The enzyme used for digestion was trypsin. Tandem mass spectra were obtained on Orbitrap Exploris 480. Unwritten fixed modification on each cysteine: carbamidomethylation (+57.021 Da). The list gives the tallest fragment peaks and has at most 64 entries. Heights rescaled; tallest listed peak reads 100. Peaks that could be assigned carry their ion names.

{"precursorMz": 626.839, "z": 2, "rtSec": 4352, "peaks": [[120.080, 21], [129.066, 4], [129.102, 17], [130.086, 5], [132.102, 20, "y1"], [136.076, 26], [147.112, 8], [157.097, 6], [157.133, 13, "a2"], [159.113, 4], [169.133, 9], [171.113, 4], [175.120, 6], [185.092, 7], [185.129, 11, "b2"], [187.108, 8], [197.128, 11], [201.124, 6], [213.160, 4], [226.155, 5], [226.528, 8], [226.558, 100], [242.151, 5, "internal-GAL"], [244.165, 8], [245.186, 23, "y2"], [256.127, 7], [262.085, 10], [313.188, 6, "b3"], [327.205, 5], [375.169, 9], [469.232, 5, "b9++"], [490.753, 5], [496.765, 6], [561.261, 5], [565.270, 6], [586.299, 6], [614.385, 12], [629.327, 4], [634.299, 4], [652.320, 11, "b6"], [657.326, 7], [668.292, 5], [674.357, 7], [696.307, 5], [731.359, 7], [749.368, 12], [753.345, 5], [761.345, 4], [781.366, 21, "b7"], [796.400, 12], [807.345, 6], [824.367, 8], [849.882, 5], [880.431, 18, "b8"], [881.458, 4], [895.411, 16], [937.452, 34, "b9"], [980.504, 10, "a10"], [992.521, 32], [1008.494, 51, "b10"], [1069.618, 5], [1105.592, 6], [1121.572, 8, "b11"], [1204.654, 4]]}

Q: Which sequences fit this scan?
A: IAQMAHEVGALL (0.99)